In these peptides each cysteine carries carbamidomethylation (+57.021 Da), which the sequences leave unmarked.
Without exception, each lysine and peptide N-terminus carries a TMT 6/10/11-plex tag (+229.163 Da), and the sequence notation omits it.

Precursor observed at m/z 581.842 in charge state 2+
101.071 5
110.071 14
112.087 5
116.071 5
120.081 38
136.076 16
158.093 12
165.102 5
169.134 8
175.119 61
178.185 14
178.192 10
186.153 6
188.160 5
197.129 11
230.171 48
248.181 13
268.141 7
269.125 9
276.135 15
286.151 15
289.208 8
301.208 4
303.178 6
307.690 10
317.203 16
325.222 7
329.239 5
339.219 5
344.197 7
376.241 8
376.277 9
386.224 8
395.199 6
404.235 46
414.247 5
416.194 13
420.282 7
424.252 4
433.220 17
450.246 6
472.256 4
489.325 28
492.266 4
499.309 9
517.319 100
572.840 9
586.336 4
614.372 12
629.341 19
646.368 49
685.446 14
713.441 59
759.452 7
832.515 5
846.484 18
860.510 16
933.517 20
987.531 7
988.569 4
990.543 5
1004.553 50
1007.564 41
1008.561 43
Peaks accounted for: 101.071 (imm. Q), 112.087 (imm. R-NH3), 120.081 (imm. F), 158.093 (y_1-NH3+), 169.134 (internal PV-CO), 175.119 (y_1+), 197.129 (internal PV), 230.171 (whole tag), 276.135 (internal FQ), 286.151 (y_2-NH3+), 289.208 (a_1+), 303.178 (y_2+), 317.203 (b_1+), 344.197 (internal PVF), 376.241 (a_2+), 386.224 (b_2-H2O+), 404.235 (b_2+), 433.220 (y_3-NH3+), 450.246 (y_3+), 472.256 (internal PVFQ), 489.325 (a_3+), 499.309 (b_3-H2O+), 517.319 (b_3+), 572.840 (prec-H2O++), 614.372 (b_4+), 629.341 (y_5-NH3+), 646.368 (y_5+), 685.446 (a_5+), 713.441 (b_5+), 759.452 (y_6+), 832.515 (a_6+), 846.484 (y_7+), 860.510 (b_6+), 988.569 (b_7+)
Hits:
#1 SSIPVFQR [99%]
Modifications: only the fixed ones; Chemical formula: C50[13C]4H88N13[15N]O14; Theoretical neutral mass: 1161.6709 Da; Bonds covered: 7 of 7; Source protein: Neutral alpha-glucosidase AB (GANAB, Q14697); Protein's organism: Homo sapiens; Measured neutral mass: 1161.669 Da

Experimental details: Sample source (organism): Homo sapiens. The protease here was trypsin. Fragmentation was carried out by HCD, with Q Exactive as the instrument.